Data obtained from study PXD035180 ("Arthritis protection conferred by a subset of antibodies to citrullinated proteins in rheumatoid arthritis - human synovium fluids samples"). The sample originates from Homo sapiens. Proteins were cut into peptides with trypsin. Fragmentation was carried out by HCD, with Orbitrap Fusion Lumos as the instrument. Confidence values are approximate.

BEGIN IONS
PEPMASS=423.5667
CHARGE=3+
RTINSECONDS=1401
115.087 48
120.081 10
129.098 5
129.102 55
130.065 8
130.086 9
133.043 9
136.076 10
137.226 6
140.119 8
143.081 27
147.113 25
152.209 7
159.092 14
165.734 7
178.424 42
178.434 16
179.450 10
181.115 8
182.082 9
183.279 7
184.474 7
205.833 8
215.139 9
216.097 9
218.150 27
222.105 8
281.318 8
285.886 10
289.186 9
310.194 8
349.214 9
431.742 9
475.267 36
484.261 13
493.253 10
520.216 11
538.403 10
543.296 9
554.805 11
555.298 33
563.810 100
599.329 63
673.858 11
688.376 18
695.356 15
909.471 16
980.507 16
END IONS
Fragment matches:
147.113	y1+ +K
218.150	y2+ +A
289.186	y3+ +A
475.267	y4+ +W
688.376	y7+ +GGV
563.810	y11++
599.329	y12++ +A
143.081	b2+ +AA
484.261	b5+ +QRG
695.356	b8+ +PGG
980.507	b10+ +VW
129.102	y1-H2O+
130.086	y1-NH3+
555.298	y11-NH3++
115.087	a2+
159.092	W immonium
Peptide: AAQRGPGGVWAAK
Reliability: 99%
Modifications: none
Theoretical neutral mass: 1267.6786 Da
Precursor error: -0.2 ppm
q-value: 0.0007
Protein's organism: Homo sapiens
Neutral mass: 1267.678 Da
Residues the ladder does not order: Q3-G5